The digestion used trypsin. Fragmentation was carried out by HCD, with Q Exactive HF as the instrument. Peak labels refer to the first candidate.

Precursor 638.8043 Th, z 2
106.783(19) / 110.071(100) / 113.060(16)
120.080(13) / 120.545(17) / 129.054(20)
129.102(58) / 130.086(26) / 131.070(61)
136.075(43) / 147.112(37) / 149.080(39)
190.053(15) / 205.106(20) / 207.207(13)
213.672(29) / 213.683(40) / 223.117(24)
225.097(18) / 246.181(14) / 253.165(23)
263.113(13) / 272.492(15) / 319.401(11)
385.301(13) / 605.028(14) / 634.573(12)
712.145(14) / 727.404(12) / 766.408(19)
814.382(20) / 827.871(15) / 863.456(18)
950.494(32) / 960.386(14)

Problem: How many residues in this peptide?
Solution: Number of residues: 12.

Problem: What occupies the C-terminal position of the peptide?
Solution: Lysine, written K.

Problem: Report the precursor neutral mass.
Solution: 1275.594 Da. Working: subtract the proton mass 1.00728 from the m/z, then multiply by 2.

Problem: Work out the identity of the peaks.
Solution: y1+ (147.112); y2+ (246.181); y9+ (863.456); y10+ (950.494); b1+ (190.053); b9+ (960.386); y1-H2O+ (129.102); y1-NH3+ (130.086); b2-CH4SO+ (263.113); imm. H (110.071)

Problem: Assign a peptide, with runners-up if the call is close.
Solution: [Acetyl]-M[Oxidation]HSASSMLGAVK, 99%

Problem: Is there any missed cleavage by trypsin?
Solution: Zero missed sites.

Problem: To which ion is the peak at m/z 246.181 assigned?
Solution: The peak at m/z 246.181 is y2+: the last 2 residues (VK), charge 1+.